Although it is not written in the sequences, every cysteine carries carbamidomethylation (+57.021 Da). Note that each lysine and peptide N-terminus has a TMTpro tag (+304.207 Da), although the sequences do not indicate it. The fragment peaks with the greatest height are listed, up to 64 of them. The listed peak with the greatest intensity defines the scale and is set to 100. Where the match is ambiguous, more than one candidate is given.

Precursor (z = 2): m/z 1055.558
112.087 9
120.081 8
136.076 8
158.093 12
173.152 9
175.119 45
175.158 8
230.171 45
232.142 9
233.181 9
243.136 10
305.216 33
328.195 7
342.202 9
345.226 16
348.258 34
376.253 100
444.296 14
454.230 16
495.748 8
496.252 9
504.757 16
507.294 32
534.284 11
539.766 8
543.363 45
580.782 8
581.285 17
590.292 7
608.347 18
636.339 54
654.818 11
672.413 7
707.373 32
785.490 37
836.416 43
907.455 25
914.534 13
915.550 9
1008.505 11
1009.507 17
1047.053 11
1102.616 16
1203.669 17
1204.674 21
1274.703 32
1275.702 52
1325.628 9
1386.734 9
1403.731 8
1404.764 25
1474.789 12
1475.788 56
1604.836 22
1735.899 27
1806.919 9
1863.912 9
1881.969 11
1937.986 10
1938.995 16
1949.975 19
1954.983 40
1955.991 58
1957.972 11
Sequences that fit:
1. AMEAEATSTELEVVLGR (99%)
Calculated mass: 2109.0948 Da
Share of listed intensity explained: 56%
Bond coverage: 15 of 16
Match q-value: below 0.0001
Taxon: Mus musculus
Measured neutral mass: 2109.101 Da
Explained peaks: 175.119 (y1); 232.142 (y2); 345.226 (y3); 444.296 (y4); 543.363 (y5); 672.413 (y6); 785.490 (y7); 914.534 (y8); 1102.616 (y10); 1203.669 (y11); 1274.703 (y12); 1403.731 (y13); 1474.789 (y14); 376.253 (b1); 507.294 (b2); 636.339 (b3); 707.373 (b4); 836.416 (b5); 907.455 (b6); 1008.505 (b7); 1325.628 (b10); 158.093 (y1-NH3); 328.195 (y3-NH3); 348.258 (a1); 608.347 (a3); 1047.053 (prec-NH3++); 243.136 (int. EL); 342.202 (int. LEV); 112.087 (imm(R-NH3)); 305.216 (cleaved tag); 1204.674 (y11 isotope)

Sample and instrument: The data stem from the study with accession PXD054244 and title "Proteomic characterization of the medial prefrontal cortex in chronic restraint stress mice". The sample was prepared from Mus musculus. The sample: material: medial prefrontal cortex. Protein digestion was performed with trypsin. The peptides were measured on Orbitrap Fusion Lumos.